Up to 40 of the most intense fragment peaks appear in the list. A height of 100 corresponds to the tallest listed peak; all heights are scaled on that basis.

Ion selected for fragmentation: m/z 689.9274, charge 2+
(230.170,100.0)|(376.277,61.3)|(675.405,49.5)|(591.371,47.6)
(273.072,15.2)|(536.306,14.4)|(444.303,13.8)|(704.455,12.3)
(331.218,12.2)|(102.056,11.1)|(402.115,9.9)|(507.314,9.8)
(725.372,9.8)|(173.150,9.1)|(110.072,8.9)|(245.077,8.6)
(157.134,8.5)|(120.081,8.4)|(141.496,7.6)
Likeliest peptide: (tmt)-TLFLPAMK(tmt) [99%]
PTMs: a TMT 6/10/11-plex tag on the N-terminus and a TMT 6/10/11-plex tag on K8; Mass error: -4.2 ppm; Matched intensity: 75%; Precursor neutral mass: 1377.840 Da; Residues whose order the peaks leave open: P5-A6
Annotation:
ion	m/z
immonium F	120.08
cleaved tag	230.17
b1	331.22
y1	376.28
b2	444.30
y2	507.31
b3	591.37
y4	675.41
b4	704.46

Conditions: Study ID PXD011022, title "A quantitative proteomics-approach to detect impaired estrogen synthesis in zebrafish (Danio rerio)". Species: Danio rerio. Experimental condition: material: testis; time: 21 days exposure. Peptides were generated by digestion with trypsin. Spectrometer: Q Exactive.